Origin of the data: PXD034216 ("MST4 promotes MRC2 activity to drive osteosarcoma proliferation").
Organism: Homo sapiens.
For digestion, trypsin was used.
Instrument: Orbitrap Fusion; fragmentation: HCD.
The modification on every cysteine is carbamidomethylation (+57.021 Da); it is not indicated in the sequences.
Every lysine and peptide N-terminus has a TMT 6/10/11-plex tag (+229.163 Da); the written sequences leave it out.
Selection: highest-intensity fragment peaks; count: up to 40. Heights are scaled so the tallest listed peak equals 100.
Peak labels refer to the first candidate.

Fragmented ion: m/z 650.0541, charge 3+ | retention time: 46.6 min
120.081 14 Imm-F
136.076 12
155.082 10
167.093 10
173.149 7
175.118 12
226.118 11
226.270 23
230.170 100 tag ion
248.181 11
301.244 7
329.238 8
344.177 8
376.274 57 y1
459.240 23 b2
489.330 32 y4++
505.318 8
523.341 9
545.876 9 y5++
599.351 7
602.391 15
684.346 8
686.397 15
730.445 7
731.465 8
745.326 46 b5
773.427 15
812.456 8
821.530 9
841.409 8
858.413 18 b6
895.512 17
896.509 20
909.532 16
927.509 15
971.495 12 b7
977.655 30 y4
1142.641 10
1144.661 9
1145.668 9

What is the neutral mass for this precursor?
1947.140 Da, i.e. (m/z − 1.00728) × 3.

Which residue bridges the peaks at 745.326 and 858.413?
Gap 113.087: leucine or isoleucine (L/I), residue mass 113.084.

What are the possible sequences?
NDNGDLLPFKK (near certain)

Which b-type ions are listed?
b2, b5, b6 and b7.